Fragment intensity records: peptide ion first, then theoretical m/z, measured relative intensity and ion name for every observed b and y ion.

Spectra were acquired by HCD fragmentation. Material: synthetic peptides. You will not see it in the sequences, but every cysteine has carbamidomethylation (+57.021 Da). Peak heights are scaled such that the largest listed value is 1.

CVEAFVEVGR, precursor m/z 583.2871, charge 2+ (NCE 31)
175.119;0.93 <y(1)>
232.140;0.05 <y(2)>
260.106;0.37 <b(2)>
280.164;0.02 <y(5)^2>
331.209;0.11 <y(3)>
389.149;0.20 <b(3)>
460.186;0.13 <b(4)>
460.251;0.13 <y(4)>
559.320;0.27 <y(5)>
706.388;0.33 <y(6)>
777.425;0.40 <y(7)>
906.468;1.00 <y(8)>
1005.536;0.01 <y(9)>

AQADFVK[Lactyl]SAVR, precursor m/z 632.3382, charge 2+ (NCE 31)
175.119;0.44 <y(1)>
200.103;1.00 <b(2)>
271.140;0.30 <b(3)>
274.187;0.10 <y(2)>
345.224;0.06 <y(3)>
366.224;0.02 <y(6)^2>
386.167;0.05 <b(4)>
432.257;0.26 <y(4)>
439.758;0.04 <y(7)^2>
533.235;0.01 <b(5)>
731.441;0.21 <y(6)>
878.509;0.42 <y(7)>
993.536;0.34 <y(8)>
1064.573;0.97 <y(9)>

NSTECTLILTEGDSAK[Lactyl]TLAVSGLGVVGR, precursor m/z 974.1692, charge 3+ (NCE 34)
175.119;0.09 <y(1)>
202.082;0.03 <b(2)>
232.140;0.12 <y(2)>
331.209;0.08 <y(3)>
430.277;0.03 <y(4)>
432.173;0.03 <b(4)>
487.299;0.15 <y(5)>
600.383;0.04 <y(6)>
657.404;0.22 <y(7)>
744.436;0.38 <y(8)>
843.505;0.28 <y(9)>
914.542;0.34 <y(10)>
1003.983;1.00 <b(18)^2>
1027.626;0.13 <y(11)>
1128.674;0.21 <y(12)>
1328.790;0.08 <y(13)>
1399.827;0.02 <y(14)>
1486.859;0.02 <y(15)>

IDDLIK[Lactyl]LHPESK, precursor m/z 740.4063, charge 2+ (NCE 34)
147.113;0.05 <y(1)>
229.118;0.21 <b(2)>
234.145;0.24 <y(2)>
344.145;1.00 <b(3)>
363.187;0.05 <y(3)>
455.753;0.02 <y(7)^2>
457.229;0.28 <b(4)>
460.240;0.77 <y(4)>
512.295;0.04 <y(8)^2>
568.837;0.03 <y(9)^2>
570.313;0.05 <b(5)>
597.299;0.28 <y(5)>
626.351;0.03 <y(10)^2>
683.864;0.04 <y(11)^2>
710.383;0.26 <y(6)>
770.429;0.09 <b(6)>
883.513;0.02 <b(7)>
910.499;0.70 <y(7)>
1020.572;0.05 <b(8)>
1023.583;0.39 <y(8)>
1136.667;0.08 <y(9)>
1246.668;0.02 <b(10)>
1251.694;0.13 <y(10)>
1366.721;0.16 <y(11)>

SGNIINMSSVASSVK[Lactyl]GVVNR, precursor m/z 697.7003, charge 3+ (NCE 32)
145.061;0.16 <b(2)>
145.085;0.02 <y(2)^2>
175.119;0.72 <y(1)>
259.104;0.37 <b(3)>
289.162;0.13 <y(2)>
372.188;0.24 <b(4)>
388.230;0.06 <y(3)>
487.299;0.16 <y(4)>
544.320;1.00 <y(5)>
594.341;0.02 <y(11)^2>
730.355;0.15 <b(7)>
744.436;0.51 <y(6)>
817.387;0.13 <b(8)>
843.505;0.15 <y(7)>
852.435;0.03 <b(17)^2>
901.969;0.05 <b(18)^2>
930.537;0.04 <y(8)>
1017.569;0.25 <y(9)>
1074.525;0.05 <b(11)>
1088.606;0.15 <y(10)>

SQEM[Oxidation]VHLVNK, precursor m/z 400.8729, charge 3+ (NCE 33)
131.081;0.04 <y(2)^2>
147.113;0.97 <y(1)>
216.098;0.63 <b(2)>
261.156;1.00 <y(2)>
305.687;0.51 <y(5)^2>
355.221;0.13 <y(6)^2>
360.224;0.57 <y(3)>
428.739;0.09 <y(7)^2>
473.308;0.59 <y(4)>
493.260;0.07 <y(8)^2>
610.367;0.75 <y(5)>
709.436;0.20 <y(6)>

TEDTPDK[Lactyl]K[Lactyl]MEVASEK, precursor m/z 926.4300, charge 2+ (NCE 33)
147.113;0.43 <y(1)>
231.098;0.74 <b(2)>
276.155;0.13 <y(2)>
346.124;0.66 <b(3)>
363.187;0.44 <y(3)>
434.225;0.49 <y(4)>
447.172;0.24 <b(4)>
533.293;0.37 <y(5)>
662.336;0.25 <y(6)>
703.348;1.00 <y(11)^2>
793.376;0.55 <y(7)>
811.385;0.08 <y(13)^2>
993.492;0.35 <y(8)>
1193.608;0.30 <y(9)>
1308.635;0.23 <y(10)>
1405.688;0.92 <y(11)>
1506.736;0.09 <y(12)>
1621.763;0.11 <y(13)>

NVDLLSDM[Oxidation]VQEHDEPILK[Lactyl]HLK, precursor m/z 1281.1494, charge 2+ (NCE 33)
214.119;0.69 <b(2)>
260.197;0.08 <y(2)>
329.146;1.00 <b(3)>
397.256;0.51 <y(3)>
442.230;0.55 <b(4)>
555.314;0.11 <b(5)>
597.372;0.35 <y(4)>
710.456;0.29 <y(5)>
821.357;0.07 <b(14)^2>
920.593;0.37 <y(7)>
1049.635;0.15 <y(8)>
1164.662;0.10 <y(9)>
1301.721;0.26 <y(10)>
1430.764;0.13 <y(11)>
1512.663;0.06 <b(13)>
1558.822;0.08 <y(12)>
1657.891;0.08 <y(13)>

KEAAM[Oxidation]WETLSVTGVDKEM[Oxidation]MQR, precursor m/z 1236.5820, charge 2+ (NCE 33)
175.119;1.00 <y(1)>
258.145;0.65 <b(2)>
329.182;0.36 <b(3)>
400.219;0.49 <b(4)>

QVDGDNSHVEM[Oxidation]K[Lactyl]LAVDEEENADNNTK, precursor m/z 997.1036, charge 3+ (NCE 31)
147.113;0.66 <y(1)>
228.134;0.32 <b(2)>
248.160;0.20 <y(2)>
343.161;0.13 <b(3)>
362.203;0.37 <y(3)>
400.183;0.01 <b(4)>
476.246;0.68 <y(4)>
541.231;0.01 <b(10)^2>
591.273;0.32 <y(5)>
662.310;0.38 <y(6)>
689.292;0.09 <y(12)^2>
714.807;0.42 <b(12)^2>
771.349;0.22 <b(13)^2>
776.353;0.36 <y(7)>
806.867;0.20 <b(14)^2>
853.344;0.06 <b(8)>
856.401;0.08 <b(15)^2>
881.411;0.01 <y(15)^2>
905.396;0.40 <y(8)>
952.412;0.16 <b(9)>
1034.438;0.24 <y(9)>
1042.958;0.02 <b(18)^2>
1163.481;0.28 <y(10)>
1164.500;0.31 <b(20)^2>
1228.490;0.84 <b(11)>
1257.532;0.04 <b(22)^2>
1278.508;1.00 <y(11)>
1295.564;0.06 <y(22)^2>
1324.075;0.06 <y(23)^2>
1377.576;0.60 <y(12)>
1381.588;0.07 <y(24)^2>
1428.606;0.01 <b(12)>
1448.614;0.52 <y(13)>
1561.698;0.07 <y(14)>
1612.727;0.02 <b(14)>
1711.796;0.03 <b(15)>
1908.849;0.03 <y(16)>